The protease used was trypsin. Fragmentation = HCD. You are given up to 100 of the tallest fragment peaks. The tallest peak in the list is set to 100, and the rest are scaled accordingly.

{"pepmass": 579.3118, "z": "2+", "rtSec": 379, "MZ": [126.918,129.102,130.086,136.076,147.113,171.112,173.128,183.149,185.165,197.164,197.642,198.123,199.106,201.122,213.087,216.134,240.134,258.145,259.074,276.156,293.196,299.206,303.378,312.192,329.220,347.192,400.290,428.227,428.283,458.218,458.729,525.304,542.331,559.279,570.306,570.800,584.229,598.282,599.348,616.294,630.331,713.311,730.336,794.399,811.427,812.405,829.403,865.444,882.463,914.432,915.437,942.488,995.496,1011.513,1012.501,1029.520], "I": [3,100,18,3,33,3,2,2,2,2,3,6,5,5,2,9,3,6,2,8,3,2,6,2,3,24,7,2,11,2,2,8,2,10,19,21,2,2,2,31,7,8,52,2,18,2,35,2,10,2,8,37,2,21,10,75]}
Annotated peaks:
mz,ion
147.113,y1+
276.156,y2+
347.192,y3+
559.279,y5+
616.294,y6+
730.336,y7+
829.403,y8+
942.488,y9+
1029.520,y10+
216.134,b2+
329.220,b3+
428.283,b4+
542.331,b5+
599.348,b6+
811.427,b8+
882.463,b9+
1011.513,b10+
129.102,y1-H2O+
130.086,y1-NH3+
258.145,y2-H2O+
598.282,y6-H2O+
713.311,y7-NH3+
1012.501,y10-NH3+
198.123,b2-H2O+
199.106,b2-NH3+
312.192,b3-NH3+
525.304,b5-NH3+
794.399,b8-NH3+
865.444,b9-NH3+
400.290,a4+
570.306,prec-H2O++
570.800,prec-NH3++
173.128,internal SL-CO
201.122,internal SL
213.087,internal PD
Match: KSLVNGPDAEK
Conf.: confident, 99%
Mods: none; Calculated mass: 1156.6088 Da; Matched intensity: 90%; Bonds covered: 9 of 10